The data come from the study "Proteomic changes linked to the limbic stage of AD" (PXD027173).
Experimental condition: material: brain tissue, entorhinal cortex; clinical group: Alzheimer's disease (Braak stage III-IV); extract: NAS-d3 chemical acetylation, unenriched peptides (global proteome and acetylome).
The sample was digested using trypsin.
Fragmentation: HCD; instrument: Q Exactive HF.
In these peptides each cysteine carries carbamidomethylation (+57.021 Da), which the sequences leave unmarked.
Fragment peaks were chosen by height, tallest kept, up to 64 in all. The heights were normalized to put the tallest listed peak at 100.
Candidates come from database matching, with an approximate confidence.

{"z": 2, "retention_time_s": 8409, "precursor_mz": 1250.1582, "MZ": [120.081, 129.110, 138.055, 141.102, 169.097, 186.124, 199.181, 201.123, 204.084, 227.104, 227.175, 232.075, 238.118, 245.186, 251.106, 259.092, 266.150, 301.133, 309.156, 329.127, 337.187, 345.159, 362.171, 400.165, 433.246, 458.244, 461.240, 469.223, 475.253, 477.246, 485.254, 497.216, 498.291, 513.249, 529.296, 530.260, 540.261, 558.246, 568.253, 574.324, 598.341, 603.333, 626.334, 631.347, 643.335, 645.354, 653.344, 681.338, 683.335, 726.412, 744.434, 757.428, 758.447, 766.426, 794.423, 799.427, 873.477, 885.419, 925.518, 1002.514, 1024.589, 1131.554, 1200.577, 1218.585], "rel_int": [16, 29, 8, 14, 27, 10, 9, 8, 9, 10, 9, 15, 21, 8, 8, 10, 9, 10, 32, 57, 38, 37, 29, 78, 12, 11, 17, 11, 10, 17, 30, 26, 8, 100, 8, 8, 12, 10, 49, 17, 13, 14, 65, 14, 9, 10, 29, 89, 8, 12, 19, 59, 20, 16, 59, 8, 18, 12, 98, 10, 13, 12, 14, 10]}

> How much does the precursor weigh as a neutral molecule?
(m/z − 1.00728) × 2 = 2498.302 Da.

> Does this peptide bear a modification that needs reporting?
Nope.

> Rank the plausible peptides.
FVDVLGLEEESLGSVPAPACALLL 99%

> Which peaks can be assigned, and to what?
int. PACAL 513.249; y9 925.518; int. APAC 400.165; int. PACALL 626.334; y7 757.428; int. PAC 329.127; int. PAPACA 568.253; int. PAPA 337.187; int. CAL 345.159; b3 362.171; int. PAPAC 497.216; b7 744.434; b8 873.477; b5 574.324; b4 461.240; imm(F) 120.081; b11-H2O 1200.577; b6 631.347; y10 1024.589; a4 433.246; b10 1131.554; b7-H2O 726.412; int. CALL 458.244; b9 1002.514; b11 1218.585; int. PAP 266.150; y2-H2O 227.175; y2 245.186

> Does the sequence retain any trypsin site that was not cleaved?
Missed sites: 0.

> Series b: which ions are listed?
b3, b4, b5, b6, b7, b8, b9, b10 and b11.